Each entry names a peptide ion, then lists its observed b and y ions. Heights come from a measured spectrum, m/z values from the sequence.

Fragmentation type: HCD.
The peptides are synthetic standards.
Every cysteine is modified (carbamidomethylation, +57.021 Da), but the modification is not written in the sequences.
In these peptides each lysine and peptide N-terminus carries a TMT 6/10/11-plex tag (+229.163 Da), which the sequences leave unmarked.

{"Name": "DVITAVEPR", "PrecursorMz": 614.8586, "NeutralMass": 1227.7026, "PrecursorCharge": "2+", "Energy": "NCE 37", "productMz": [175.119,272.172,345.197,401.214,444.266,557.350,571.320,658.397,672.367,729.434,785.452,828.503,884.520,957.545], "height": [94,59,26,100,16,12,5,13,10,24,11,16,10,19], "ann": ["y(1)","y(2)","b(1)","y(3)","b(2)","b(3)","y(5)","b(4)","y(6)","b(5)","y(7)","b(6)","y(8)","b(7)"]}

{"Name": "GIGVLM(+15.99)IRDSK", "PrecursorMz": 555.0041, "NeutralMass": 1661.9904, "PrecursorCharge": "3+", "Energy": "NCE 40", "productMz": [287.192,367.722,376.276,400.276,424.264,457.297,463.308,556.366,578.335,669.450,734.436,816.485,847.520], "height": [21,6,18,18,20,47,61,100,57,61,3,6,2], "ann": ["b(1)","y(4)(2+)","y(1)","b(2)","y(5)(2+)","b(3)","y(2)","b(4)","y(3)","b(5)","y(4)","b(6)","y(5)"]}

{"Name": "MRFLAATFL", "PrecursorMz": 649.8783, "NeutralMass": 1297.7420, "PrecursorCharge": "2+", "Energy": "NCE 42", "productMz": [132.102,279.170,361.211,380.218,389.236,424.754,460.273,510.797,517.312,584.331,664.380,777.464,848.501,919.539,938.546,1020.586], "height": [32,80,20,3,37,97,100,68,25,17,17,25,56,44,4,28], "ann": ["y(1)","y(2)","b(1)","y(3)","b(4)(2+)","b(5)(2+)","b(6)(2+)","b(7)(2+)","b(2)","b(8)(2+)","b(3)","b(4)","b(5)","b(6)","y(8)","b(7)"]}

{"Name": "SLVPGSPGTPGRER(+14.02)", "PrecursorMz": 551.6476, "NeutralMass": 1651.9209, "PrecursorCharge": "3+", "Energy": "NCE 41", "productMz": [189.135,314.680,317.202,318.177,365.204,393.714,430.286,442.241,485.757,514.268,529.355,531.300,562.794,612.328,626.407,628.353,668.870,683.429,729.400,732.904,770.461,786.422,883.474,1027.528,1124.581], "height": [19,18,24,2,3,1,75,23,4,8,100,2,39,14,1,15,2,20,1,3,17,4,7,2,7], "ann": ["y(1)","y(5)(2+)","b(1)","y(2)","y(6)(2+)","y(7)(2+)","b(2)","y(8)(2+)","y(9)(2+)","y(10)(2+)","b(3)","y(4)","y(11)(2+)","y(12)(2+)","b(4)","y(5)","y(13)(2+)","b(5)","y(6)","b(13)(2+)","b(6)","y(7)","y(8)","y(10)","y(11)"]}

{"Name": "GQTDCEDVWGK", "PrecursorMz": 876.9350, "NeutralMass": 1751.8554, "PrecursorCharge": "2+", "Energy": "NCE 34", "productMz": [287.192,376.276,415.250,433.297,516.298,619.377,631.325,718.445,791.356,833.472,920.398,962.514,1035.425,1122.545,1134.494,1237.572,1320.573,1338.620,1377.594,1466.678], "height": [30,43,42,100,17,72,89,70,8,18,13,6,76,25,28,6,11,6,5,1], "ann": ["b(1)","y(1)","b(2)","y(2)","b(3)","y(3)","b(4)","y(4)","b(5)","y(5)","b(6)","y(6)","b(7)","y(7)","b(8)","y(8)","b(9)","y(9)","b(10)","y(10)"]}

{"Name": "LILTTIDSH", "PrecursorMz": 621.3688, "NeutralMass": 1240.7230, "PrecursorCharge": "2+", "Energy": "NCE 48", "productMz": [156.077,243.109,343.254,358.136,456.338,471.220,569.422,670.470,771.518,999.629], "height": [100,21,74,6,72,1,39,21,6,3], "ann": ["y(1)","y(2)","b(1)","y(3)","b(2)","y(4)","b(3)","b(4)","b(5)","b(7)"]}

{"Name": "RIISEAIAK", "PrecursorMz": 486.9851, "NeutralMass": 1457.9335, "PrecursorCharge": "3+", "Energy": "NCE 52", "productMz": [193.639,250.181,306.723,350.239,376.276,386.271,414.761,447.313,450.279,499.355,560.397,612.439,631.434,699.471,828.514,899.551], "height": [63,8,5,14,68,49,41,100,7,11,12,6,4,9,36,9], "ann": ["b(1)(2+)","b(2)(2+)","b(3)(2+)","b(4)(2+)","y(1)","b(1)","b(5)(2+)","y(2)","b(6)(2+)","b(2)","y(3)","b(3)","y(4)","b(4)","b(5)","b(6)"]}

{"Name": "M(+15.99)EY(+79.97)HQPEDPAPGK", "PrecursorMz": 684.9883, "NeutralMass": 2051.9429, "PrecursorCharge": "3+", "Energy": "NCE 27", "productMz": [265.679,349.724,376.276,407.237,433.297,443.672,506.248,507.701,520.285,530.350,556.228,584.314,601.387,620.749,678.262,698.440,726.789,762.307,774.358,813.467,886.337,1014.395,1039.562,1355.518], "height": [9,8,2,2,2,4,2,40,30,55,1,4,5,14,100,81,3,17,2,8,8,14,12,2], "ann": ["y(3)(2+)","y(5)(2+)","y(1)","y(6)(2+)","y(2)","b(4)(2+)","b(2)","b(5)(2+)","y(8)(2+)","y(3)","b(6)(2+)","y(9)(2+)","y(4)","b(7)(2+)","b(8)(2+)","y(5)","b(9)(2+)","b(10)(2+)","y(11)(2+)","y(6)","b(4)","b(5)","y(8)","b(8)"]}

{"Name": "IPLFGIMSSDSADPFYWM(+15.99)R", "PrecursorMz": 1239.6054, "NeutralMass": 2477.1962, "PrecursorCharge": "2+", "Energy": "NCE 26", "productMz": [175.119,322.154,343.254,440.307,508.234,553.391,671.297,700.460,757.481,870.565,915.418,963.413,1001.606,1030.445,1068.482,1088.638,1101.482,1175.670,1188.514,1290.697,1303.541,1377.729,1390.573,1448.766,1477.605,1563.793,1608.646,1721.730,1778.751,1925.820], "height": [6,1,100,2,3,10,2,13,5,12,82,2,7,2,20,3,1,2,11,14,1,1,2,2,4,51,6,1,4,2], "ann": ["y(1)","y(2)","b(1)","b(2)","y(3)","b(3)","y(4)","b(4)","b(5)","b(6)","y(6)","y(16)(2+)","b(7)","y(7)","y(18)(2+)","b(8)","y(8)","b(9)","y(9)","b(10)","y(10)","b(11)","y(11)","b(12)","y(12)","b(13)","y(13)","y(14)","y(15)","y(16)"]}

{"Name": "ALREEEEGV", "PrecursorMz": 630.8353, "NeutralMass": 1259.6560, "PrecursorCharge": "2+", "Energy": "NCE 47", "productMz": [118.086,175.108,301.207,350.221,414.291,414.742,479.264,543.785,847.379,960.463], "height": [53,52,100,16,86,28,24,13,5,7], "ann": ["y(1)","y(2)","b(1)","b(4)(2+)","b(2)","b(5)(2+)","b(6)(2+)","b(7)(2+)","y(7)","y(8)"]}

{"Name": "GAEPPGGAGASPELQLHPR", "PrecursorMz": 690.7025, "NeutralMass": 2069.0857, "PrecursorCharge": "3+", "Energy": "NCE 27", "productMz": [175.119,272.172,325.690,358.229,382.232,409.231,446.754,487.271,495.280,522.315,538.796,574.315,584.324,602.825,638.344,650.373,666.855,738.398,743.892,763.457,792.418,795.420,866.457,892.500,899.968,923.478,989.553,994.516,1076.585,1081.548,1147.622,1204.643,1389.723], "height": [4,57,1,5,5,30,2,70,100,13,48,6,17,16,7,14,4,10,2,11,9,22,16,6,12,13,75,16,24,22,4,8,2], "ann": ["y(1)","y(2)","y(5)(2+)","b(2)","y(6)(2+)","y(3)","y(7)(2+)","b(3)","y(8)(2+)","y(4)","y(9)(2+)","y(10)(2+)","b(4)","y(11)(2+)","y(12)(2+)","y(5)","y(13)(2+)","b(6)","y(15)(2+)","y(6)","y(16)(2+)","b(7)","b(8)","y(7)","b(17)(2+)","b(9)","y(8)","b(10)","y(9)","b(11)","y(10)","y(11)","y(14)"]}

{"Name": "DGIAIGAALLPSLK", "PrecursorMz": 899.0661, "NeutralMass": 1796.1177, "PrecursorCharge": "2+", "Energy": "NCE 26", "productMz": [345.197,376.276,402.219,489.360,515.303,586.340,673.445,699.424,756.445,786.529,827.482,970.650,1011.604,1041.687,1098.708,1124.688,1211.792,1282.830,1421.857,1452.935], "height": [100,18,2,4,10,14,75,28,4,12,8,7,11,4,17,29,4,3,1,21], "ann": ["b(1)","y(1)","b(2)","y(2)","b(3)","b(4)","y(4)","b(5)","b(6)","y(5)","b(7)","y(7)","b(9)","y(8)","y(9)","b(10)","y(10)","y(11)","b(13)","y(13)"]}

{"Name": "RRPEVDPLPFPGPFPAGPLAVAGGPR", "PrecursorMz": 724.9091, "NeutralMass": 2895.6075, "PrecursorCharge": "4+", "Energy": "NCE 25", "productMz": [329.193,386.215,419.251,430.589,447.761,457.252,479.612,491.785,511.963,530.970,531.806,556.320,563.321,596.854,605.341,612.344,627.357,644.695,645.380,653.867,668.374,687.381,718.914,730.904,740.441,757.426,781.105,795.951,814.128,837.494,844.478,894.516,909.507,918.012,965.553,966.538,982.563,1002.057,1030.568,1062.605,1171.155,1209.674,1306.727,1363.748], "height": [1,9,17,3,6,13,3,19,1,13,79,14,5,11,1,12,14,3,3,6,6,10,94,20,4,6,6,84,1,30,2,26,2,100,13,5,12,11,23,46,3,3,1,2], "ann": ["y(3)","y(4)","y(9)(2+)","b(9)(3+)","y(10)(2+)","y(5)","b(10)(3+)","b(6)(2+)","b(11)(3+)","b(12)(3+)","y(12)(2+)","y(6)","b(13)(3+)","b(8)(2+)","y(13)(2+)","b(14)(3+)","y(7)","b(15)(3+)","b(9)(2+)","y(14)(2+)","b(16)(3+)","b(17)(3+)","b(10)(2+)","y(16)(2+)","y(8)","b(19)(3+)","b(20)(3+)","b(12)(2+)","b(21)(3+)","y(9)","b(13)(2+)","y(10)","y(19)(2+)","b(14)(2+)","y(11)","b(15)(2+)","b(6)","b(16)(2+)","b(17)(2+)","y(12)","b(20)(2+)","y(13)","y(14)","y(15)"]}